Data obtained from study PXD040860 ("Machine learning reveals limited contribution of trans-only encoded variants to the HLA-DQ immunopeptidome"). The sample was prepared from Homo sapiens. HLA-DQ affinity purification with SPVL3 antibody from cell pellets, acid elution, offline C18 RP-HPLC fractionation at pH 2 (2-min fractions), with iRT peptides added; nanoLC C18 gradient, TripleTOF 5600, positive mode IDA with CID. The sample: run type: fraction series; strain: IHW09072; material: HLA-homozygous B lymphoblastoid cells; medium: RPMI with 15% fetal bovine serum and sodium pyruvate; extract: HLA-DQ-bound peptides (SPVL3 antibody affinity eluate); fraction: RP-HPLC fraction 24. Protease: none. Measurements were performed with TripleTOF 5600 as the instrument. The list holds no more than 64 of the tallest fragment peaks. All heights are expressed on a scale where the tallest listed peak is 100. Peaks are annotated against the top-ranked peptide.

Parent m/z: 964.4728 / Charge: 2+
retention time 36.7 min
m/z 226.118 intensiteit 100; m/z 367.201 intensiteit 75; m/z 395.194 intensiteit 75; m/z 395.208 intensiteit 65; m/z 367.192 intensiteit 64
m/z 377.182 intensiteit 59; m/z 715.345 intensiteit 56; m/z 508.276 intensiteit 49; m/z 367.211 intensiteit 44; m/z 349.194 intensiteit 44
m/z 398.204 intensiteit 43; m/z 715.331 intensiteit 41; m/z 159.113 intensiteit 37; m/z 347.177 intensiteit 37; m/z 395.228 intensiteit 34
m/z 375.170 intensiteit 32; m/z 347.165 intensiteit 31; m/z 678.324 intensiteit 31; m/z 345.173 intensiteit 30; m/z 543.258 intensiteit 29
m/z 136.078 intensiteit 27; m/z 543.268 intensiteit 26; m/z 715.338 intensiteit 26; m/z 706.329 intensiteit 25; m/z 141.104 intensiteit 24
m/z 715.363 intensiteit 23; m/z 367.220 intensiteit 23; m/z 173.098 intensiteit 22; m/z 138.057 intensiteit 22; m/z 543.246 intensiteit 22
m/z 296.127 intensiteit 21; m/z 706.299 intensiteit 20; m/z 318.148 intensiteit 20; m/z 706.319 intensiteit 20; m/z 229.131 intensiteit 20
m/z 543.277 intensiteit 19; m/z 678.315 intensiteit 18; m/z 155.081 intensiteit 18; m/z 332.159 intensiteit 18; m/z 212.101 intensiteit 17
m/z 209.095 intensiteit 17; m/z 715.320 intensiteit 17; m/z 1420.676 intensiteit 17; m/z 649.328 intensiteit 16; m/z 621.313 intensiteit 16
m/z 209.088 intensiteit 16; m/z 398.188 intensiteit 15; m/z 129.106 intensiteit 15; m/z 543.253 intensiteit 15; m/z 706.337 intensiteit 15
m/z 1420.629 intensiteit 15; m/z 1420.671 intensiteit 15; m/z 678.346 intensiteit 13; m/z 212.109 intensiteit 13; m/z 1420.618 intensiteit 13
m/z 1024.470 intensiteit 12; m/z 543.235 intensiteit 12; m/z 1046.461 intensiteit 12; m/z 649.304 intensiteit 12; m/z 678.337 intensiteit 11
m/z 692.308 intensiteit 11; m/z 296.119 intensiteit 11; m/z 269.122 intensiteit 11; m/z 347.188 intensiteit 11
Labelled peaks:
* 173.10 = y2
* 398.20 = y4
* 715.34 = y7
* 1046.46 = y10
* 1420.67 = y14
* 209.10 = b2
* 296.13 = b3
* 395.19 = b4
* 508.28 = b5
* 155.08 = y2-H2O
* 377.18 = b4-H2O
* 367.20 = a4
* 212.10 = int(PGG)
* 318.15 = int(GYP)
* 332.16 = int(YPA)
* 375.17 = int(PGGY)
* 543.26 = int(PGYPQ)
* 649.30 = int(PAYPGY)
* 136.08 = immonium Y
Proposed sequence: (pyro)-QPSVLPGGYPAYPGYPQPG [90%]
PTMs: cyclisation to pyroglutamate on the N-terminus; Elemental formula: C92H126N20O26; Monoisotopic mass: 1926.9152 Da; Precursor mass error: +8.2 ppm; Backbone bonds with an ion: 8 of 18; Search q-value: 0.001; Protein: Protein lifeguard 3 (TMBIM1, Q969X1); Organism: Homo sapiens; Precursor neutral mass: 1926.931 Da